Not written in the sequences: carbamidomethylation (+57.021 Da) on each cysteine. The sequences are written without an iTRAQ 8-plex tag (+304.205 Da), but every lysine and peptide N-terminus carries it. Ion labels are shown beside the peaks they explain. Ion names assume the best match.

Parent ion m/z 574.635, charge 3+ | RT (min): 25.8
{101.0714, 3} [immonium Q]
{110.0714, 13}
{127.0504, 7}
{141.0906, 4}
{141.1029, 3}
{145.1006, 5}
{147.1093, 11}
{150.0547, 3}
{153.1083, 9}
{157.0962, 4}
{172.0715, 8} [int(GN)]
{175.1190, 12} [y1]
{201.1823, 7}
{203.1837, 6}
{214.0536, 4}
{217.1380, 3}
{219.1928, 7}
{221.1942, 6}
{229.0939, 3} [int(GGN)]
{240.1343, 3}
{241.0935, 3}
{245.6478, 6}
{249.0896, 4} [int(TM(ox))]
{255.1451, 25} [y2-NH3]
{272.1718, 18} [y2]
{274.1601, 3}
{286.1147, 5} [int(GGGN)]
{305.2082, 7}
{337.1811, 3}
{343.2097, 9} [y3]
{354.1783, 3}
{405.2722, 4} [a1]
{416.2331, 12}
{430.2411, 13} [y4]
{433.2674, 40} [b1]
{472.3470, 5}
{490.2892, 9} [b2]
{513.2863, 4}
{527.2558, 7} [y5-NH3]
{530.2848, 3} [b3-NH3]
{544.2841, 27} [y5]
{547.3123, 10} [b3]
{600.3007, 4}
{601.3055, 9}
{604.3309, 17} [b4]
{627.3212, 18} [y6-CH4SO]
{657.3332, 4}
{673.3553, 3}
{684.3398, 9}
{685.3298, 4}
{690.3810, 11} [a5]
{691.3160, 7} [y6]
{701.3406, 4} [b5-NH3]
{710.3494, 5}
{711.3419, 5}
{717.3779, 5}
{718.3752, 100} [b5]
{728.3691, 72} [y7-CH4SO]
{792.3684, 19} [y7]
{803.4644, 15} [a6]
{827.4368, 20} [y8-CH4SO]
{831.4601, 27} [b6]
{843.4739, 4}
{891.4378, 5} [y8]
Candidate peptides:
1. QGGGNLVTM(ox)NSAPR [99%]
Modified residues: oxidation on M9
Formula: C63[13C]7H120N23[15N]O24S
Theoretical neutral mass: 1720.8833 Da
Matched intensity: 73%
Bonds covered: 13 of 13
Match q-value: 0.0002
Organism: Capra hircus

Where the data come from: Organism(s): Capra hircus. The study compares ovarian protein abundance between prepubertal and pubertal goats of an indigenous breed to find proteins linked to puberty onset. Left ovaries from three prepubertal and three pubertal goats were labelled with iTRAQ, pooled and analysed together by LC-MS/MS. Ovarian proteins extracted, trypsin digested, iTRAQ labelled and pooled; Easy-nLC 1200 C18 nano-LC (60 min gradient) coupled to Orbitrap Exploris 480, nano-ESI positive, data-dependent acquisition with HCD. Recorded for this sample: strain: Anhui white goat; material: ovary; itraq mix: prepubertal and pubertal ovaries. The proteins underwent trypsin digestion.